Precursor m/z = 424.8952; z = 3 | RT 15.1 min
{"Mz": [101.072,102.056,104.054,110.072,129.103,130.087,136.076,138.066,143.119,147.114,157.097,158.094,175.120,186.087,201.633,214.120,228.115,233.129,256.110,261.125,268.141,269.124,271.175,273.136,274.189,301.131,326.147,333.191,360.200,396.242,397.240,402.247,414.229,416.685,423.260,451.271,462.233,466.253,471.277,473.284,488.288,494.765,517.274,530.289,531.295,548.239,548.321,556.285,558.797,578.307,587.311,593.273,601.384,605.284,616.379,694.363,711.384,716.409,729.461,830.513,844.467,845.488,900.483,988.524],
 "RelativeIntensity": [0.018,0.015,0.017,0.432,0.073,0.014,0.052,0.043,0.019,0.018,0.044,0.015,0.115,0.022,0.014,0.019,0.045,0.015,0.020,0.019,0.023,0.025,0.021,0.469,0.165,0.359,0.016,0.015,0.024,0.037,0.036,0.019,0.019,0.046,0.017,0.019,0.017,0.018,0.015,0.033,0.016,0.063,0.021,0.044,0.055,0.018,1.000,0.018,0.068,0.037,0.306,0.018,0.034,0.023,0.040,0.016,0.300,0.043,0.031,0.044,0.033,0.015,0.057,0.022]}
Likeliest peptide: VGGAGSQDKINAR
How sure: 99%
PTMs: none
Formula: C51H89N19O19
Theoretical neutral mass: 1271.6582 Da
Measured neutral mass: 1271.664 Da
Residues the ladder does not order: N11-A12
Assignments: y1 +R 175.120, y3 +NA 360.200, y4 +I 473.284, y5 +K 601.384, y6 +D 716.409, y7 +Q 844.467, y8++ +S 466.253, y9 +G 988.524, y9++ 494.765, y10++ +A 530.289, y11++ +G 558.797, y12++ +G 587.311, b2 +VG 157.097, b3 +G 214.120, y1-NH3 158.094, y7-NH3++ 414.229, y12-H2O++ 578.307, a2 129.103, GGA internal 186.087, immonium Q 101.072

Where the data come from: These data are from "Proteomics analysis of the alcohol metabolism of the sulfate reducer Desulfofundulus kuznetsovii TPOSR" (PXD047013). The sample under study is from Desulfofundulus sp. TPOSR. Sample details: strain: TPOSR (DSM 110707); genome: GCF_011393055.1; material: cells; treatment: lactate (20 mM) as electron donor; time: mid-exponential phase. Enzymatic digestion was performed using trypsin. Spectra were acquired by HCD fragmentation; the instrument was Orbitrap Exploris 480.